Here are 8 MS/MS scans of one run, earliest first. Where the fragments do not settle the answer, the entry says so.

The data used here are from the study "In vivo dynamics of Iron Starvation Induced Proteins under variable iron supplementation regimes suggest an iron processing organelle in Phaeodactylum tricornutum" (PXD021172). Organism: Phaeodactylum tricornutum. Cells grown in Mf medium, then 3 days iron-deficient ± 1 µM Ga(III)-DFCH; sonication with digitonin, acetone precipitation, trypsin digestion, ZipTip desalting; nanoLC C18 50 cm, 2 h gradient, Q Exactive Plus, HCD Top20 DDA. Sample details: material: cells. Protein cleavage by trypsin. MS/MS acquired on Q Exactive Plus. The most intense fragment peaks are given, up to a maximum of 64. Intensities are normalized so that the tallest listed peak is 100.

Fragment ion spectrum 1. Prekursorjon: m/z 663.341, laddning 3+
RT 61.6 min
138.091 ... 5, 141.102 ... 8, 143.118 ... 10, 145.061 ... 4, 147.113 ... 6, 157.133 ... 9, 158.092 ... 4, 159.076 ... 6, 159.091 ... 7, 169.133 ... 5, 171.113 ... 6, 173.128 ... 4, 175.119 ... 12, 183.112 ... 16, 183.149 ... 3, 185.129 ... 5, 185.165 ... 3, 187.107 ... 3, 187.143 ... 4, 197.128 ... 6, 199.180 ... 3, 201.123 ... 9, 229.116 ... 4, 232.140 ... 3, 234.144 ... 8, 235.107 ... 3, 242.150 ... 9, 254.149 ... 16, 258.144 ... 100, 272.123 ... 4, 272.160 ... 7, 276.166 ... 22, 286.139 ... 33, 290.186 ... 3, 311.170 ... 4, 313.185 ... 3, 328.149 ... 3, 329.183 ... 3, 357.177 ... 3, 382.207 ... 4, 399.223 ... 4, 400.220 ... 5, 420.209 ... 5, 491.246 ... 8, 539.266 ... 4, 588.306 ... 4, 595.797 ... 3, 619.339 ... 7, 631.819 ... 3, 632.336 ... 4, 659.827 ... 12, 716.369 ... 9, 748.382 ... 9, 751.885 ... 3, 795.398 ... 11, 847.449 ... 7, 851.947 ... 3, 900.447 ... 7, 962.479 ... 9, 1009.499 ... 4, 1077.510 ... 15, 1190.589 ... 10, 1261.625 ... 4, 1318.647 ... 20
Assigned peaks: a2 (258.144); b2 (286.139); y13 (1318.647); internal LS-H2O (183.112); internal LSA-H2O (254.149); y10 (1077.510); y13^2+ (659.827); y16^2+ (795.398); y11 (1190.589); internal IG-CO (143.118); internal AI-CO (157.133); y9 (962.479); y14^2+ (716.369); y7 (748.382); internal LS (201.123); internal AIG (242.150); y5 (491.246); y2 (234.144); y6 (619.339); internal LSA (272.160); y8 (847.449); internal IG (171.113); y1 (147.113); internal SA (159.076); internal AI (185.129); y4 (420.209); internal LD (229.116); a1 (145.061); y12 (1261.625); internal LS-CO (173.128); b3 (399.223); internal EKA-H2O (311.170); y11^2+ (595.797); y15^2+ (751.885); internal AIGA (313.185); internal GALD (357.177); y17^2+ (851.947); internal EKA (329.183)
Peptide: (+57.02)-DILSAIGALDDVEKAGESK [40%]; else D(+57.02)ILSAIGALDDVEKAGESK [30%]
The fragments leave the site open.

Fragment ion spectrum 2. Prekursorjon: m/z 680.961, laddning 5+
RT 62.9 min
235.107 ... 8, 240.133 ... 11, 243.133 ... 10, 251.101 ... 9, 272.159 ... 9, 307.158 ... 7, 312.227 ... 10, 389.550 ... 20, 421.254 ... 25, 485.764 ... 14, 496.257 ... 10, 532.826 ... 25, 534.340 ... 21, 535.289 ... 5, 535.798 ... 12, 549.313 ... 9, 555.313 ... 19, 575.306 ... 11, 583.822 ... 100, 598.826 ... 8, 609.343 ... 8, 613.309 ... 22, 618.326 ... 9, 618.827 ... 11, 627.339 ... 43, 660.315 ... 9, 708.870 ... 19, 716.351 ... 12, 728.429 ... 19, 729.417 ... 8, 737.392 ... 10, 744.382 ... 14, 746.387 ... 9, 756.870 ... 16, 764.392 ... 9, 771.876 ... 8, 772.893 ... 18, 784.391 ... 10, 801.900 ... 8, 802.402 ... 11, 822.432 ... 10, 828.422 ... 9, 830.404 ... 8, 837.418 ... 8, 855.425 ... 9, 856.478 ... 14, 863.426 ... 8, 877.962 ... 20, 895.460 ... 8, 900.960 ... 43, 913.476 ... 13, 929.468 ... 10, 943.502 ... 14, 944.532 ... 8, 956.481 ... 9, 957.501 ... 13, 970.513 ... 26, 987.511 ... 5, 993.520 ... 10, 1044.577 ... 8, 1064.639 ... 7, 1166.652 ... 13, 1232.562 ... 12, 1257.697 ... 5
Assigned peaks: y9^2+ (583.822); y10^2+ (627.339); b16^2+ (900.960); y7 (970.513); y3 (421.254); y4 (534.340); y9^3+ (389.550); y5 (728.429); y11^2+ (708.870); y12^2+ (744.382); y7^2+ (485.764); y6 (856.478); y9 (1166.652); b17^2+ (957.501); y10-NH3^2+ (618.827); y9-NH3^2+ (575.306); internal LE (243.133); b3 (312.227); b14-NH3^2+ (746.387); y10-H2O^2+ (618.326); b25^3+ (956.481); internal YS (251.101); b8 (944.532); internal AY (235.107); y8^2+ (535.289); y25^3+ (987.511); b11 (1257.697)
Peptide: VVLEKFDIELAHGGYELAYSPVNQH(+57.02)IFVR [90%]

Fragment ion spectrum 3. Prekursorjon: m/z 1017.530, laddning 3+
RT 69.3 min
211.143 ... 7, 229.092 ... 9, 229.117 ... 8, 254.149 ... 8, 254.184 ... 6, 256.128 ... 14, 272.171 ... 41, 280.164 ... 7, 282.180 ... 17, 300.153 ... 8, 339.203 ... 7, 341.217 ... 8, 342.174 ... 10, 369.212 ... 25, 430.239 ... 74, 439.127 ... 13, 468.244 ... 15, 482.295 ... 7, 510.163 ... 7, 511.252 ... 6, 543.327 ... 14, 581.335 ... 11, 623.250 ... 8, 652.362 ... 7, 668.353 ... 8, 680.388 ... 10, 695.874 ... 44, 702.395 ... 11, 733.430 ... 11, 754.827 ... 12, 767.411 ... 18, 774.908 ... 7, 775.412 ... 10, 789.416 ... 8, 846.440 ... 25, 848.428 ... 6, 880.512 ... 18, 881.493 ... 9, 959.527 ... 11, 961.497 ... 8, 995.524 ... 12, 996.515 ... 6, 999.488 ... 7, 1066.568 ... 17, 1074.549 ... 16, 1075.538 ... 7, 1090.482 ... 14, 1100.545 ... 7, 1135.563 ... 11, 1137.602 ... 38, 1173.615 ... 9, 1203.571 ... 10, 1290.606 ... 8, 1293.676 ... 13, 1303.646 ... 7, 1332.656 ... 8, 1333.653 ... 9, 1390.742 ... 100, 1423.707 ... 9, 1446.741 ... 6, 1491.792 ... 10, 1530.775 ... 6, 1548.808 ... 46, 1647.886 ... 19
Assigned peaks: none
Peptide: unassigned

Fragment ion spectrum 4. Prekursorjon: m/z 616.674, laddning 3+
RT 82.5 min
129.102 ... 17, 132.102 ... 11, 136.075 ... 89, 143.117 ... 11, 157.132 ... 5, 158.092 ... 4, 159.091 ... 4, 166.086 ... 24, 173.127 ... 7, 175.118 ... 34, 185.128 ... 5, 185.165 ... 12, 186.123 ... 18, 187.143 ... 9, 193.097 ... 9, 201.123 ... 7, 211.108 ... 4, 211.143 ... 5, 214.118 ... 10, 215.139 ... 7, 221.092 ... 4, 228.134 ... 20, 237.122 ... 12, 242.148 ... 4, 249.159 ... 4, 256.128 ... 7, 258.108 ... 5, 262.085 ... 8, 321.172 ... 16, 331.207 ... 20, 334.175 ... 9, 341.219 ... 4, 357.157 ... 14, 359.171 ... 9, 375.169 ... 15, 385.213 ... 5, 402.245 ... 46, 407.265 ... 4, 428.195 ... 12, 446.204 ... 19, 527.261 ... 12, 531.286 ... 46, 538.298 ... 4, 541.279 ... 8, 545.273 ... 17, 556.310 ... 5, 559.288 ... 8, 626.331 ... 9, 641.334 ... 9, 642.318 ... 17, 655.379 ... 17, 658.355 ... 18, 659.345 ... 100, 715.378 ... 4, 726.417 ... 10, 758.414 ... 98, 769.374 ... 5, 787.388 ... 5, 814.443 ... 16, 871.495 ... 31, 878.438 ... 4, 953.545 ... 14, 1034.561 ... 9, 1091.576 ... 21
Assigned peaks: y6 (659.345); y7 (758.414); Y immonium (136.075); y5 (531.286); y4 (402.245); y1 (175.118); y8 (871.495); y10 (1091.576); internal VQ (228.134); y3 (331.207); b6 (658.355); y6-NH3 (642.318); a1 (129.102); y6-H2O^2+ (321.172); b8 (814.443); b3 (375.169); b3-H2O (357.157); y6-H2O (641.334); y9 (1034.561); internal GY-CO (193.097); internal GYL (334.175); b5-H2O (541.279); b5 (559.288); internal LA (185.128); internal QE (258.108); internal LA-CO (157.132); internal LVQ (341.219); internal GY (221.092); y1-NH3 (158.092)
Peptide: (+43.01)-ISMLAVVGYLVQEAGVR [50%]

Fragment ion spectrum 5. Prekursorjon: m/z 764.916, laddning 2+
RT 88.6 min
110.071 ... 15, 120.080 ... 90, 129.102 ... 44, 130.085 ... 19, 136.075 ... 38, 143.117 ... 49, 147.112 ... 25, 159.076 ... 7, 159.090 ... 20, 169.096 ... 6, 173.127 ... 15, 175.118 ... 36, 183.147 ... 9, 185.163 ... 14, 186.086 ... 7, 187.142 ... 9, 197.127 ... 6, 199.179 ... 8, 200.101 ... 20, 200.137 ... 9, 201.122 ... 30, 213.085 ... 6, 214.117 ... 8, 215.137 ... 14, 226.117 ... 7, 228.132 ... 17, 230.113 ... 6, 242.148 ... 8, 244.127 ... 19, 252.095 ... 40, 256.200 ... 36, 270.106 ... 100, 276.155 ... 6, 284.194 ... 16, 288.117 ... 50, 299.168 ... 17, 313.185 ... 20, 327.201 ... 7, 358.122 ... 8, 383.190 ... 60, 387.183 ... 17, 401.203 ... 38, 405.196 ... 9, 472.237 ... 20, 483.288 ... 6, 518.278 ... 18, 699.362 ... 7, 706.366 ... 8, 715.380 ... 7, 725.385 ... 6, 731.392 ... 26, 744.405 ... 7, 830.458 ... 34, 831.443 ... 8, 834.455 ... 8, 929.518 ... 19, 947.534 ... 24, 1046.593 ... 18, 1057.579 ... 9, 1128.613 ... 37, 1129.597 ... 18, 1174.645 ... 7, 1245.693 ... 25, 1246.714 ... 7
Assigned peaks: b3-H2O (270.106); b4-H2O (383.190); b3 (288.117); y1-H2O (129.102); b4 (401.203); y10 (1128.613); y7 (830.458); y6 (731.392); y1 (147.112); internal IAQ (313.185); b5 (472.237); y8 (929.518); y1-NH3 (130.085); y4 (518.278); y3-H2O (387.183); internal AQV (299.168); y3 (405.196); y9 (1057.579); b7 (699.362); a2 (159.076); internal QVV (327.201); y2 (276.155)
Peptide: (+27.99)-ASTIAQVVNVLEEK [85%]

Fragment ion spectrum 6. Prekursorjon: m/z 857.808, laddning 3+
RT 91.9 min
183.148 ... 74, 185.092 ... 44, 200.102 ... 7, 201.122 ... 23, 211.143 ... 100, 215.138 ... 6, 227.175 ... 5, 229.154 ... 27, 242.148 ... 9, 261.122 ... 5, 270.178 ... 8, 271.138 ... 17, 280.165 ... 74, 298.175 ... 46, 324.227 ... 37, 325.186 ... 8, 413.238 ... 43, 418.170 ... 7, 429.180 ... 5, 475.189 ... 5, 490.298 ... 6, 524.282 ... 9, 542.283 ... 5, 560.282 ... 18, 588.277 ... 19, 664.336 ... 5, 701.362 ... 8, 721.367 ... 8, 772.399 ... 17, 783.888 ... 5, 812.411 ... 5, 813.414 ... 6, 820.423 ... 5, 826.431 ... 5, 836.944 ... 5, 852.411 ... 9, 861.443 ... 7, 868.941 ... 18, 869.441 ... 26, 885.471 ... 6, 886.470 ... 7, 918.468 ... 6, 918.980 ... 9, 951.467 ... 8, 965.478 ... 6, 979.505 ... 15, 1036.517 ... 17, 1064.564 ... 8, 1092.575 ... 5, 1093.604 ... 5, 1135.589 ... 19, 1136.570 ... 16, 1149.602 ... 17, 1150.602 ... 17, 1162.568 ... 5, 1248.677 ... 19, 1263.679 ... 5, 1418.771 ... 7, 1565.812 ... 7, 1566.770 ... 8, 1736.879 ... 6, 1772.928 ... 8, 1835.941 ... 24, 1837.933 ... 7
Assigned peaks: y2-H2O (211.143); y3-H2O (298.175); y4 (413.238); internal PII (324.227); y2 (229.154); b16^2+ iso1 (869.441); b17 (1835.941); b6 (588.277); a6 (560.282); b16^2+ (868.941); b8 (772.399); b3 (271.138); b6-CH4SO (524.282); b7 (701.362); internal LGV (270.178); b14 (1566.770); b4 (418.170); b17^2+ (918.468); b16 (1736.879); b14^2+ (783.888)
Peptide: AAQM(+15.99)GILALMVH(+57.02)EQLGVPIIPSLP [45%]; else AAQM(+15.99)GILALMVHE(+57.02)QLGVPIIPSLP [20%]; else AAQM(+15.99)GILALM(+57.02)VHEQLGVPIIPSLP [10%]
The fragments leave the site open.

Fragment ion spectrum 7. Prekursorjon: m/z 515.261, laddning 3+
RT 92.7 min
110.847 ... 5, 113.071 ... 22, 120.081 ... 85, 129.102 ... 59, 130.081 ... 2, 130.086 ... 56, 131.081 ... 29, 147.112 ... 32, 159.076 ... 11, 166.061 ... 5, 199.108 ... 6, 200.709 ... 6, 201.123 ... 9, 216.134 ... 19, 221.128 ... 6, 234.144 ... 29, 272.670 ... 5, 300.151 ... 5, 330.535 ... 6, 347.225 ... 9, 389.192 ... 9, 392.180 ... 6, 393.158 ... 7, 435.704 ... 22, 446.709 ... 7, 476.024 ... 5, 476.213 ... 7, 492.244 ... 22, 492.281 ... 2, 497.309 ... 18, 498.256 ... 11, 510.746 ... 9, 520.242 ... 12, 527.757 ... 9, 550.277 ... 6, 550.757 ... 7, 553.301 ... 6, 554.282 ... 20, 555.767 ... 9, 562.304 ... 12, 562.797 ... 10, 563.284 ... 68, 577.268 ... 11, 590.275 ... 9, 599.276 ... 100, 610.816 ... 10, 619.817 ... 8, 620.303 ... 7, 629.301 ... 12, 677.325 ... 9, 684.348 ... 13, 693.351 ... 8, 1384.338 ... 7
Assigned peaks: F immonium (120.081); y1-H2O (129.102); y1-NH3 (130.086); y1 (147.112); a2 (131.081); y2 (234.144); y2-H2O (216.134); y12-H2O^2+ (684.348); y10^2+ (562.304); b2 (159.076); y11-H2O^2+ (610.816); y3 (347.225); y11^2+ (619.817); y12^2+ (693.351); y10-H2O^2+ (553.301)
Peptide: GTFDLVNILADLSK, carrying a calcium ion in place of two protons (+37.947 Da) at an undetermined site [40%]

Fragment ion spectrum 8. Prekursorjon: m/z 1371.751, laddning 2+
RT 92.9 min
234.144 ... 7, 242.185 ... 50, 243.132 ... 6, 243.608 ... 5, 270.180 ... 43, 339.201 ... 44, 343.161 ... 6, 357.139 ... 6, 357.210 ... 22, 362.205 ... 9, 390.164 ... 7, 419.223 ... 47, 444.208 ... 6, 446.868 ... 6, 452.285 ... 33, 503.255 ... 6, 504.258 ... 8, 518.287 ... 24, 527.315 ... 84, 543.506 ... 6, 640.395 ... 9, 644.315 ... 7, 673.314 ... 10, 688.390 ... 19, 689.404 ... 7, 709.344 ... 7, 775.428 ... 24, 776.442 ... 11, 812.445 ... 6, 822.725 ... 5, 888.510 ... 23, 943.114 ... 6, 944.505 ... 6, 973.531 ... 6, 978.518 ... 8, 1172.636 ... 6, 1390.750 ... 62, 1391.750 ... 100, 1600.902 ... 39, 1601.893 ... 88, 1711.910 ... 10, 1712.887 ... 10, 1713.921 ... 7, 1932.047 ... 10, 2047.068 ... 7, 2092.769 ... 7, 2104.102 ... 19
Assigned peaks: y14 iso1 (1391.750); b5 (527.315); y14 (1390.750); a2 (242.185); y5 (419.223); b3-H2O (339.201); b2 (270.180); y16 (1600.902); b4-H2O (452.285); y6 (518.287); y9 (775.428); y10 (888.510); b3 (357.210); y8 (688.390); y17-NH3 (1711.910); b6 (640.395); y4 (362.205); internal PEY (390.164); y2 (234.144); internal GIGD (343.161); b8 (812.445)
Peptide: (+57.02)-VISLGIGDTTQPIPEYILSGLVGGASK [75%]